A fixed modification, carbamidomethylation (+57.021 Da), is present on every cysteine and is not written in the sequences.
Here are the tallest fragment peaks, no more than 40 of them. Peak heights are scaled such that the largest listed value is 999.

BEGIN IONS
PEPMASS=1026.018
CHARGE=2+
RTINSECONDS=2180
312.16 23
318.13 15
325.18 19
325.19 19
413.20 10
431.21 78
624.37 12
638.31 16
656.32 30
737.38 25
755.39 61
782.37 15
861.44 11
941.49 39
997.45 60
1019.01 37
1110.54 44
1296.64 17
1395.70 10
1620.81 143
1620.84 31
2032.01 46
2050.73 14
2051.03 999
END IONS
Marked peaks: 2051.03 is precursor, 1620.81 is y15, 431.21 is b4, 755.39 is b8, 997.45 is y8, 1110.54 is y9, 941.49 is b10, 656.32 is b7, 737.38 is b8-H2O, 312.16 is b3-H2O, 1296.64 is y11, 638.31 is b7-H2O, 782.37 is y6, 861.44 is y16++, 413.20 is b4-H2O, 1395.70 is y12
First choice: LSETPGAVSVISQESYIN[Deamidated]R
How sure: likely, 80%
Close rivals: nothing close

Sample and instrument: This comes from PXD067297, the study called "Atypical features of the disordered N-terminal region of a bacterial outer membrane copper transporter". The material is from Caulobacter vibrioides NA1000. Caulobacter vibrioides strains with mutated or truncated PcoB (outer membrane copper transporter) and PcoA were compared by proteomics of periplasmic/outer membrane fractions. The study asks how the PcoB N-terminal domain affects PcoA and PcoB abundance and stability. Experimental condition: strain: NA1000; medium: PYE. Digestion was done with trypsin. The mass spectrometer used for acquisition was timsTOF Pro.